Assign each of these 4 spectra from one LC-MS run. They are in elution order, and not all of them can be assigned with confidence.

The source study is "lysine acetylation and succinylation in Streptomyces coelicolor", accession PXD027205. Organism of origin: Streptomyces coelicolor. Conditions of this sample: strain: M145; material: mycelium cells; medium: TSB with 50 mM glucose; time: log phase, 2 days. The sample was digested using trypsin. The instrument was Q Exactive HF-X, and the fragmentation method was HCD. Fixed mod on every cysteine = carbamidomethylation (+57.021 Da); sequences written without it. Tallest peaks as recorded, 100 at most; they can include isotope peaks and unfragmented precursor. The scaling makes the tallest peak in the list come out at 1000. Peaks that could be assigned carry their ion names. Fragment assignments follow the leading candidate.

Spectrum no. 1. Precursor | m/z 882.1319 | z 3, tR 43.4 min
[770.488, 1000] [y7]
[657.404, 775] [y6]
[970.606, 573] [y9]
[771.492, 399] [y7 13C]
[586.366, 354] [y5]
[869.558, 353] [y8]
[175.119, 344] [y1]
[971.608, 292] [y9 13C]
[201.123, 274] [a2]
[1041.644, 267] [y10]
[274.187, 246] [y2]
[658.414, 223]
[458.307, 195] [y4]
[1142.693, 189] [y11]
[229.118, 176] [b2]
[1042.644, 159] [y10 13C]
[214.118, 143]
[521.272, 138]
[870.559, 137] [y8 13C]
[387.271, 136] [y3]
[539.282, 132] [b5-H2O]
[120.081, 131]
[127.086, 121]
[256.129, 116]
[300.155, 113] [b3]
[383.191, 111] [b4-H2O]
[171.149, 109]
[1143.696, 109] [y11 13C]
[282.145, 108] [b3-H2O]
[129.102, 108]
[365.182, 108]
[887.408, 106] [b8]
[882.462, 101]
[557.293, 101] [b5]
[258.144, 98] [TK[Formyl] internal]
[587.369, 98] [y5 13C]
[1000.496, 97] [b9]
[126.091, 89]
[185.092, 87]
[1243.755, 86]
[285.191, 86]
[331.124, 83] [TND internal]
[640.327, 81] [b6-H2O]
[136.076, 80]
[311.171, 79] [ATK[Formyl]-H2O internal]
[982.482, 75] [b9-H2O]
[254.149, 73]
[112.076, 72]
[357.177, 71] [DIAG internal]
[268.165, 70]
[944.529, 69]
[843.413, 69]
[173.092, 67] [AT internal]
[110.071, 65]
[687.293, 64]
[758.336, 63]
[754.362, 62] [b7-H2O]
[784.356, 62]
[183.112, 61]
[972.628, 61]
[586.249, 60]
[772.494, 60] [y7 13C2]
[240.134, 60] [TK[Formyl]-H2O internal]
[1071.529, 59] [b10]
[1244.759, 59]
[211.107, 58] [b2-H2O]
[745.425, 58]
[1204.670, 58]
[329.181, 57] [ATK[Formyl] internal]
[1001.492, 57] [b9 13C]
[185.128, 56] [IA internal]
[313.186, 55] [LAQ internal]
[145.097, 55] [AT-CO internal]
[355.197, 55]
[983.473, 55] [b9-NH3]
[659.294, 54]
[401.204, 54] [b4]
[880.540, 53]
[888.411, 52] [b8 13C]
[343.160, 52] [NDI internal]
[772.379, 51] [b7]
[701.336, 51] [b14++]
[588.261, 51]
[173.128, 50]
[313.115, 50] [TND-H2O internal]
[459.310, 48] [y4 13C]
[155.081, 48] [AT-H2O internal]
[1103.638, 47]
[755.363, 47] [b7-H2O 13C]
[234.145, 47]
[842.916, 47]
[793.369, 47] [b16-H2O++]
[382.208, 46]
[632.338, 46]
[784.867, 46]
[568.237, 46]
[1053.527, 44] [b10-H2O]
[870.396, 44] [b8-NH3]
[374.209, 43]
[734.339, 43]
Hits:
1) EVATK[Formyl]TNDIAGDGTTTATVLAQALVR (prob. 90%)
Intensity explained: 72%; Cleavages seen: 20 of 25; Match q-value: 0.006; Protein match: Chaperonin GroEL 1 (groEL1, P40171); Species: Streptomyces coelicolor; Neutral mass: 2643.374 Da; Residues whose order the peaks leave open: E1-V2, T6-N7, G11-T14

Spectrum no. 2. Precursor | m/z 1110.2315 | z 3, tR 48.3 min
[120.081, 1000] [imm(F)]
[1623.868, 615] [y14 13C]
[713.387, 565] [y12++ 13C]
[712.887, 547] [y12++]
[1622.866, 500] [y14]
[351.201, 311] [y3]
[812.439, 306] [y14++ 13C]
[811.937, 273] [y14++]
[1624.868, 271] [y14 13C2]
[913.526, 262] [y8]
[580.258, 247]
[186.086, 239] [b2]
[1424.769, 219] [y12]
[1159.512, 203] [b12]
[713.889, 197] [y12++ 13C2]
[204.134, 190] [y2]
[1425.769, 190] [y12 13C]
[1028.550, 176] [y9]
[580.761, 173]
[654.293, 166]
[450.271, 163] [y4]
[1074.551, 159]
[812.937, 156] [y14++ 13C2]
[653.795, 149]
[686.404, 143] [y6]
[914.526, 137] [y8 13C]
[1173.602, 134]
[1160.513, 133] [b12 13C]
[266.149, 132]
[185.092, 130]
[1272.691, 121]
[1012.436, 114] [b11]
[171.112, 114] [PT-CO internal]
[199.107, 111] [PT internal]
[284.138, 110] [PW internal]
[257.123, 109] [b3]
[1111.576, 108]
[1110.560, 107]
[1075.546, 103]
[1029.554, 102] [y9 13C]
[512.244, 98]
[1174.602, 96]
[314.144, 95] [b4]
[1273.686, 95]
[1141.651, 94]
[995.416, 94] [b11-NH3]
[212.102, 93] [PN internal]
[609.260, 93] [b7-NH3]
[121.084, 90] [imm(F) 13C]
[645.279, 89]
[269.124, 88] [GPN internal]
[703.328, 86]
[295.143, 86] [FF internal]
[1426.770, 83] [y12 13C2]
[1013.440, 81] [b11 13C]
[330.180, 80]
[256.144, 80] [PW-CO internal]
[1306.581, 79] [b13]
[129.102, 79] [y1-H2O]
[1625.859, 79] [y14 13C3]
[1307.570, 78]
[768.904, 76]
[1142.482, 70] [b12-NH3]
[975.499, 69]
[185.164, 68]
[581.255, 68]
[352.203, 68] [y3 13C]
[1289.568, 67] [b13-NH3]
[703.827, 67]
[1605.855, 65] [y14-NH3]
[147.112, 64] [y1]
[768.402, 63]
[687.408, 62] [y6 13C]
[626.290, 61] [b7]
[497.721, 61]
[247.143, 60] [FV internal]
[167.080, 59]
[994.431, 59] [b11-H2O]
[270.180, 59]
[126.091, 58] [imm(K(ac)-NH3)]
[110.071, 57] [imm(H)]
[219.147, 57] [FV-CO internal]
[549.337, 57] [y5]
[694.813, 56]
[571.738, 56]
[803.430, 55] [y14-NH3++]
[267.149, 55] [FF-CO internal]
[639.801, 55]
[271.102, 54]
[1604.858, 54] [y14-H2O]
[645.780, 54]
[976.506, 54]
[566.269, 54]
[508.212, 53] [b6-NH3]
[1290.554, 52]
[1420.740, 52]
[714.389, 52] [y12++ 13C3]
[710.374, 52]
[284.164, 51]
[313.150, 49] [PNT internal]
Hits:
1) ANAGPNTNGSQFFVTTVPTPWLDGK[Acetyl]HVVFGK (prob. 99%)
Intensity explained: 73%; Cleavages seen: 17 of 30; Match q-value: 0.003; Protein match: Peptidyl-prolyl cis-trans isomerase (cypH, Q93J09); Species: Streptomyces coelicolor; Neutral mass: 3327.673 Da; Residues whose order the peaks leave open: A1-N2, P5-T7, N8-Q11, V14-V17, P18-T19, P20-L22, G24-K25

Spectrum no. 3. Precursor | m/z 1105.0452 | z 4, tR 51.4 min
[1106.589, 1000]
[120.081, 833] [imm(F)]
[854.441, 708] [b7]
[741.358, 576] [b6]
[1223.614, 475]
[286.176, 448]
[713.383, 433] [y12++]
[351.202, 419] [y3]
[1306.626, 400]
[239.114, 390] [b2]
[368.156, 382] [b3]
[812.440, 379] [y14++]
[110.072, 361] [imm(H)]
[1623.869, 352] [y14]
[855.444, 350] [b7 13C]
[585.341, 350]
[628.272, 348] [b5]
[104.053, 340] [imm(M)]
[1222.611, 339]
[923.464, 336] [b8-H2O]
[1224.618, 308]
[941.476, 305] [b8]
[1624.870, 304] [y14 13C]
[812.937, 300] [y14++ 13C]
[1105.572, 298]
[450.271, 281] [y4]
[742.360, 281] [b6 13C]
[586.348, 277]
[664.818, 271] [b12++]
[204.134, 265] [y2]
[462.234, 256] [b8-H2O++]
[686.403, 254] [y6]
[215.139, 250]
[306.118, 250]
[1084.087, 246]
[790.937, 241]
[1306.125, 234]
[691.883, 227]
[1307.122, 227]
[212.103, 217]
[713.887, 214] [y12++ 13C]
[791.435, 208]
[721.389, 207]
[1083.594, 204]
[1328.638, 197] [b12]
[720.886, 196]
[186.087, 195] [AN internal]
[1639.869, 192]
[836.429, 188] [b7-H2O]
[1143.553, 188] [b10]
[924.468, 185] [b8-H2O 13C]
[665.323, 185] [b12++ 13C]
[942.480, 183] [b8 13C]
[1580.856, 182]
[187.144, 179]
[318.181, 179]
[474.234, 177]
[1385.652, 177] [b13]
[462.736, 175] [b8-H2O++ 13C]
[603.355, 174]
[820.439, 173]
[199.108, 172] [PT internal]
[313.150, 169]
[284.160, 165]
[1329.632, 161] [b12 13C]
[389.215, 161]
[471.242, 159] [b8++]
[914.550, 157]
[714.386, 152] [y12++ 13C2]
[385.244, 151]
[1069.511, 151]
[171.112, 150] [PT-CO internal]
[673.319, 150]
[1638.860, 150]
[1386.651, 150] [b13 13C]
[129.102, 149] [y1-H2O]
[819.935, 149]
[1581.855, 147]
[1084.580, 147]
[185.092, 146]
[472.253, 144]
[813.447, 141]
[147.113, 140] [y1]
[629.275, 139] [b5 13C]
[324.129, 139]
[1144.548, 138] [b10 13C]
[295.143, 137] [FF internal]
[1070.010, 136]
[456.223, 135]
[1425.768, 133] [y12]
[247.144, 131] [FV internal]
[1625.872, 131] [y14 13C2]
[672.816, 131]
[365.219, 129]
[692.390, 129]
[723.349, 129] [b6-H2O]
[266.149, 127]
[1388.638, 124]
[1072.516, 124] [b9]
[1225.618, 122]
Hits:
1) HTEPYLLSMANAGP[Oxidation]NTNGSQFFVTTVPTPWLDGK[Carbamyl]HVVFGK (prob. 35%)
2) other (prob. 65%)
Neutral mass: 4416.152 Da

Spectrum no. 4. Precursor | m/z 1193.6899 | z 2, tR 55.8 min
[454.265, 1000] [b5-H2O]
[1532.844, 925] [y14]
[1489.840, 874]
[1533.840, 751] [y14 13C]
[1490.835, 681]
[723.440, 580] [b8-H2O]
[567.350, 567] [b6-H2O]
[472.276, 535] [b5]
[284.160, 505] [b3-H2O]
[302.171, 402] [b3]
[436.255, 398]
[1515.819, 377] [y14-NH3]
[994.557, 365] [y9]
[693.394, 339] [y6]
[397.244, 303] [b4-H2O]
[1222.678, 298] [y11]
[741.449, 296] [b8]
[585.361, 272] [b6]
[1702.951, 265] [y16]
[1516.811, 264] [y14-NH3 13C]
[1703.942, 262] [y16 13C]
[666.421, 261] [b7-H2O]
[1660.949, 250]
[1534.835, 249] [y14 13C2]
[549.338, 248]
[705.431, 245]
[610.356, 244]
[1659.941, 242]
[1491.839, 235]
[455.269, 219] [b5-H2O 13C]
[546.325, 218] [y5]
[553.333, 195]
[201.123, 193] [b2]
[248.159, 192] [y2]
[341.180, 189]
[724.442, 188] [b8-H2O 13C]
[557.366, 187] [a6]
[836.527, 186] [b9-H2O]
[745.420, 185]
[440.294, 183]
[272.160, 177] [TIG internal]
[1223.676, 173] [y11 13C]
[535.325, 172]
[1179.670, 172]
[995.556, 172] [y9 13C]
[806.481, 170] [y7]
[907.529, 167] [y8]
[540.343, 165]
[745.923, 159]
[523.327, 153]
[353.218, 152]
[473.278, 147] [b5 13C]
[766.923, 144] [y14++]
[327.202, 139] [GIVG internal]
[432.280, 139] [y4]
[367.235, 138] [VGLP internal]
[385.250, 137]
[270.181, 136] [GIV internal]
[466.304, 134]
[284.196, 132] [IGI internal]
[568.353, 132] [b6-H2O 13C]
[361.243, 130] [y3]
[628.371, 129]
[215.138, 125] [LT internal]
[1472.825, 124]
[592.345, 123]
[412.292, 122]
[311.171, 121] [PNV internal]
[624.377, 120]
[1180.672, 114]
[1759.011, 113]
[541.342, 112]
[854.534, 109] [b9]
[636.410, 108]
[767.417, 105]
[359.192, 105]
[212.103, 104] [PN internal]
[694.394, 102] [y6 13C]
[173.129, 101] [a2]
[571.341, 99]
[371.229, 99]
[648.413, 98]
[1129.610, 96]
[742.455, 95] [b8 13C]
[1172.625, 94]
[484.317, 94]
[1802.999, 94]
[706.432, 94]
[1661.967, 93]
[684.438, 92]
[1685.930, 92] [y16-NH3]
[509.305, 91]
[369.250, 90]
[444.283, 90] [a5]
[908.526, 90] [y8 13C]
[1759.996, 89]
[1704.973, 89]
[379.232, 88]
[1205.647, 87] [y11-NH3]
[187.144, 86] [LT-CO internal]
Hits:
1) SLTIGIVGLPNVGK[Carbamyl]STLFNALTK (prob. 90%)
Intensity explained: 63%; Cleavages seen: 16 of 22; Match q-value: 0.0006; Protein match: Ribosome-binding ATPase YchF (ychF, Q9ADE6); Species: Streptomyces coelicolor; Neutral mass: 2385.365 Da; Residues whose order the peaks leave open: S1-L2, I4-G5, P10-V12, G13-K14, T22-K23